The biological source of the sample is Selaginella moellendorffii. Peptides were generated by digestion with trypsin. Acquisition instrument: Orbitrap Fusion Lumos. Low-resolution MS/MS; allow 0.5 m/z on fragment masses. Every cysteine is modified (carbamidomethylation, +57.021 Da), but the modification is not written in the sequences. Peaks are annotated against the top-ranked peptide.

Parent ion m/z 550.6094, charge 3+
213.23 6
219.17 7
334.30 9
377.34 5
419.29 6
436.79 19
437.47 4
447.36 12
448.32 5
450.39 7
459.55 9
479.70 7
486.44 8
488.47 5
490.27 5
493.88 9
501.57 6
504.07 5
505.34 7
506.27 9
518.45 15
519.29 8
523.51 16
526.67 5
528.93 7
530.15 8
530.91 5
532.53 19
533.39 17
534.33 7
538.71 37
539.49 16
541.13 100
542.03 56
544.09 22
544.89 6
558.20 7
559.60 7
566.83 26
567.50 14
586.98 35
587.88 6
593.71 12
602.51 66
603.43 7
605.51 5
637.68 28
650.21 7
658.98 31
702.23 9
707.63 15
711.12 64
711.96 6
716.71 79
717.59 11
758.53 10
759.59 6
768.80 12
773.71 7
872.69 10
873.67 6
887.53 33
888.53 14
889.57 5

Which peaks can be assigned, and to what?
219.17 b2
334.30 b3
447.36 b4
459.55 y9++
505.34 y5
518.45 b5
523.51 y10++
566.83 y11++
602.51 y12++
658.98 y13++
716.71 y14++

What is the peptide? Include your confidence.
  AFDLASKPEGEGTATR (0.99)

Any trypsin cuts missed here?
Zero missed sites.

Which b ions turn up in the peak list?
b2, b3, b4 and b5.